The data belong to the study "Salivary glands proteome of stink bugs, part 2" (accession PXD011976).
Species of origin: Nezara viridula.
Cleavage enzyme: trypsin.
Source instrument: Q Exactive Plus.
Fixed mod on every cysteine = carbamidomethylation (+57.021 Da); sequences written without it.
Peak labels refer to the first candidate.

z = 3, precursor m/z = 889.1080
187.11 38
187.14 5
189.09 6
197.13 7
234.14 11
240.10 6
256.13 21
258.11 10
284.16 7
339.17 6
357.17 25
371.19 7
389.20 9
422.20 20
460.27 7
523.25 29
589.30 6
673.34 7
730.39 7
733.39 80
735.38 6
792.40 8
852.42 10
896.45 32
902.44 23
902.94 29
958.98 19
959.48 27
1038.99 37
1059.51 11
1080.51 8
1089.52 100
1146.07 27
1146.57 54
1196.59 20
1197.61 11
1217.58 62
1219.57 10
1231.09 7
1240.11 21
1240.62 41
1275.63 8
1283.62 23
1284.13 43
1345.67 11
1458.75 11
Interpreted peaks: y2 +SK (234.14), y4 +GM (422.20), y5 +T (523.25), y7 +PL (733.39), y8 +Y (896.45), y9 +Y (1059.51), y11 +GT (1217.58), y12 +K (1345.67), y12^2 (673.34), y13 +L (1458.75), y16^2 +TDE (902.44), y17^2 +L (958.98), y18^2 +C (1038.99), y19^2 +T (1089.52), y20^2 +L (1146.07), y21^2 +T (1196.59), y22^2 +S (1240.11), y23^2 +S (1283.62), b2 +VS (187.11), y19-H2O^2 (1080.51), y22-H2O^2 (1231.09), b3-H2O (256.13), b4-H2O (357.17), internal-ST (189.09), internal-SSTL (389.20), y16^2 iso1 (902.94), y17^2 iso1 (959.48), y20^2 iso1 (1146.57), y23^2 iso1 (1284.13)
Peptide candidates: {"VSSTLTCLTDELKGTYYPLTGMSK": 0.99}
Mods: only the fixed ones; Molecular formula: C116H189N27O40S2; Mass error: -0.2 ppm; Matched intensity: 83%; Backbone bonds with an ion: 17 of 23; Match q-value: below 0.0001; Observed mass: 2664.302 Da; Order taken from the database: T9-E11, G14-T15, P18-L19, G21-M22, S23-K24